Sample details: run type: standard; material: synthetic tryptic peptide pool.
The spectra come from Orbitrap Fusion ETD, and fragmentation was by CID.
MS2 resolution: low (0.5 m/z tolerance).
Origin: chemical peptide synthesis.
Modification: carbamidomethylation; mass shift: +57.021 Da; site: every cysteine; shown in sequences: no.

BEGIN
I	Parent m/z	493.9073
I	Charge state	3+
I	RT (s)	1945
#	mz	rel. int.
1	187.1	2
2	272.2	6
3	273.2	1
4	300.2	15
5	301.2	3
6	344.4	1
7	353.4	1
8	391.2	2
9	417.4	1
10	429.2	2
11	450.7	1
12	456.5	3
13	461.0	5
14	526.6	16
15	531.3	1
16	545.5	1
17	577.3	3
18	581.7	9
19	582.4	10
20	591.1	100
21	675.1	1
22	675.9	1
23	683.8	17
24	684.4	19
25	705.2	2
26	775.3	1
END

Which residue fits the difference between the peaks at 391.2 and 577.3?
Observed 186.1, residue mass 186.1, matched to tryptophan (W).

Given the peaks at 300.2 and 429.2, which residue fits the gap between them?
The residue mass of glutamate (E) is 129.0, which matches the gap of 129.0.

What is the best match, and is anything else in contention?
{"IWEMSKQWSER": "very high, 99%"}

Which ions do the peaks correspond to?
272.2 [a2]; 300.2 [b2]; 391.2 [y3]; 429.2 [b3]; 456.5 [y10^3+]; 461.0 [y7^2+]; 526.6 [y8^2+]; 577.3 [y4]; 581.7 [y9-18^2+]; 591.1 [y9^2+]; 683.8 [y10^2+]

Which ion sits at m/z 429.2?
The ion b3 accounts for m/z 429.2: the first 3 residues (IWE), charge 1+.

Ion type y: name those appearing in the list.
y3, y4, y7, y8, y9 and y10.